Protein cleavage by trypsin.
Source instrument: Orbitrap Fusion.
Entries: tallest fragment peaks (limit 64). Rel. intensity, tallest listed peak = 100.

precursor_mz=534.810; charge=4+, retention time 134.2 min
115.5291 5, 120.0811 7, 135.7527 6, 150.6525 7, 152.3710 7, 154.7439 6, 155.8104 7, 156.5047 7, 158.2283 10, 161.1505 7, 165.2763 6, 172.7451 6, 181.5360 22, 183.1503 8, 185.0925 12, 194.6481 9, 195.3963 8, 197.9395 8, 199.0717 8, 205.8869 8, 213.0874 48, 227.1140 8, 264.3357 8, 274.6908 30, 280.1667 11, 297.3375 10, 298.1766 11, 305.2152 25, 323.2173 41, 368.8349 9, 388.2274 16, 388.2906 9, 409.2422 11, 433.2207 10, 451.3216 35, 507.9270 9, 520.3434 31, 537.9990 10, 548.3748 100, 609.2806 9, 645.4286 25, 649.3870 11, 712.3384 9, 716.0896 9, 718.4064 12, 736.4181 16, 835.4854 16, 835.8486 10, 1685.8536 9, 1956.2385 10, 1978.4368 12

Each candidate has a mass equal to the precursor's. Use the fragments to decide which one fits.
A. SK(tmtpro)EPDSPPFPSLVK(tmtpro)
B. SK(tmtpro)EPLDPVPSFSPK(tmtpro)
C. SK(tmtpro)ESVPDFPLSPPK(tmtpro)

The answer is SK(tmtpro)ESVPDFPLSPPK(tmtpro), option C. Compare the matched b and y ions: 3 for A, 5 for B and 9 for C.

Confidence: 0.99
What each peak is: y1 (451.3216), y2 (548.3748), y2^2 (274.6908), y3 (645.4286), y3^2 (323.2173), b2 (520.3434), b3 (649.3870), b4 (736.4181), b5 (835.4854), b4-H2O (718.4064), b5-H2O^2 (409.2422), internal-SP (185.0925), internal-PD (213.0874), internal-PLS-H2O (280.1667), internal-PLS (298.1766), imm(F) (120.0811), intact tag (305.2152)